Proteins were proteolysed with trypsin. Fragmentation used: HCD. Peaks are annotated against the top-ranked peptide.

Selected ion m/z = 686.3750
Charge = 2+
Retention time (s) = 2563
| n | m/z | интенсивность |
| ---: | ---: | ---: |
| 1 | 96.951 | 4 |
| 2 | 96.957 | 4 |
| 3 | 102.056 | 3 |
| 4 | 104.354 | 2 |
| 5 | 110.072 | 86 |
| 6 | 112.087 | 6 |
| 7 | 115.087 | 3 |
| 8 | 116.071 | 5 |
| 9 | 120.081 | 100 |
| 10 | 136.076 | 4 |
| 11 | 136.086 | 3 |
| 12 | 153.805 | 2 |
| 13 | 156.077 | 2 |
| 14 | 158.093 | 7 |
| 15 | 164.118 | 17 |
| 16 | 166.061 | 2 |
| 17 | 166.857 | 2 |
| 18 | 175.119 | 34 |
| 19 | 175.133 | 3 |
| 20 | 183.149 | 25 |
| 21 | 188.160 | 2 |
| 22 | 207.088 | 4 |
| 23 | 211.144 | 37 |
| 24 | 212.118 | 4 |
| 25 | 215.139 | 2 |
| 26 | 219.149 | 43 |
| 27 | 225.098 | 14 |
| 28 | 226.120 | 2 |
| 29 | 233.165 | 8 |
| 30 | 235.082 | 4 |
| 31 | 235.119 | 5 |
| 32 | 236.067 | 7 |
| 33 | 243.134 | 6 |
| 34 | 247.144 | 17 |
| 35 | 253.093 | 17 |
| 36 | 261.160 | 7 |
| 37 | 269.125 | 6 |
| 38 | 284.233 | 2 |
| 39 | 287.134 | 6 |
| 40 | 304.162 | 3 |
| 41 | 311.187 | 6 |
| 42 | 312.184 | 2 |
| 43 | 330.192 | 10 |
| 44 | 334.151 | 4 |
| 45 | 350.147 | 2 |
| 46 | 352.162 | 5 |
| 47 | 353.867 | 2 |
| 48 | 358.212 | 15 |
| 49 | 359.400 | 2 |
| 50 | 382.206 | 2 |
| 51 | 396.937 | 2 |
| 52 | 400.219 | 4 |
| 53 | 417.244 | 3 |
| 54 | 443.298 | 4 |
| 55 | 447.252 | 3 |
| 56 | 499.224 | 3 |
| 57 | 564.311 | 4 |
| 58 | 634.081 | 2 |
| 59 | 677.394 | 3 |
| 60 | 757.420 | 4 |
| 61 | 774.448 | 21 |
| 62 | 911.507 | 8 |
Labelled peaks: 102.056 -> imm. E | 110.072 -> imm. H | 112.087 -> imm. R-17 | 120.081 -> imm. F | 158.093 -> y1-17 | 175.119 -> y1 | 183.149 -> internal-PL-28 | 211.144 -> internal-PL | 215.139 -> internal-LE-28 | 219.149 -> a2 | 225.098 -> internal-DH-28 | 233.165 -> internal-LF-28 | 235.119 -> internal-HP | 243.134 -> internal-LE | 247.144 -> b2 | 253.093 -> internal-DH | 261.160 -> internal-LF | 287.134 -> y2-17 | 304.162 -> y2 | 330.192 -> y5-18^2 | 350.147 -> internal-DHP | 352.162 -> internal-VDH | 358.212 -> internal-PLF | 400.219 -> y3-17 | 417.244 -> y3 | 447.252 -> y7-18^2 | 564.311 -> y4 | 677.394 -> y5 | 757.420 -> y6-17 | 774.448 -> y6 | 911.507 -> y7
Peptide call: VFVDHPLFLER
Reliability: confident, 99%
Calculated monoisotopic mass: 1370.7347 Da
Error: +0.6 ppm
Matched intensity: 82%
Bond coverage: 8 of 10
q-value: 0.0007
Neutral mass: 1370.735 Da
Order taken from the database: V1-F2, V3-D4